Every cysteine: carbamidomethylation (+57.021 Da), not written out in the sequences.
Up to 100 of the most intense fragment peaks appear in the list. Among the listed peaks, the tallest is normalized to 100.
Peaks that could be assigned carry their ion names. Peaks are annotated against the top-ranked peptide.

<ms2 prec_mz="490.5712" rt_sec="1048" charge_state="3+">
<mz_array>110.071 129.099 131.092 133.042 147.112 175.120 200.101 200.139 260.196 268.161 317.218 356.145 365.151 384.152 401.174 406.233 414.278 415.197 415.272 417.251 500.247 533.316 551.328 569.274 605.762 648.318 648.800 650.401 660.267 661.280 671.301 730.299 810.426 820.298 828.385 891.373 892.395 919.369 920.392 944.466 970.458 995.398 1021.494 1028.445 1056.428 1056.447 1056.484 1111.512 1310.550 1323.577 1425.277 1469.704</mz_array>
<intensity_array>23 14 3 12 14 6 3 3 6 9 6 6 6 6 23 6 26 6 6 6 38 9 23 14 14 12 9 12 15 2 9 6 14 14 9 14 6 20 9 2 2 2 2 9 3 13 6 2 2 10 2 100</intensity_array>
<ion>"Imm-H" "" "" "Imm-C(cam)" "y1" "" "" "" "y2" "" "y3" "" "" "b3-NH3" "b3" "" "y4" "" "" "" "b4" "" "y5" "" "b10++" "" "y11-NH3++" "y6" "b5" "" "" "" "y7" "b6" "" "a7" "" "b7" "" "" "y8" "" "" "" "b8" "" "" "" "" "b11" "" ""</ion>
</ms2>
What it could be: {"RDEVCCVHPGLK": "99%"}
Elemental formula: C60H100N20O19S2 | Monoisotopic mass: 1468.6915 Da | Precursor mass error: +0.2 ppm | Matched intensity: 51% | Bonds covered: 9 of 11 | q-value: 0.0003 | Source protein: Uncharacterized protein LOC101496396 isoform X1 (LOC101496396, A0A1S2Z1F7) | Measured neutral mass: 1468.692 Da

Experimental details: Sample from Cicer arietinum. Enzymatic digestion was performed using trypsin. The peptides were measured on TripleTOF 6600.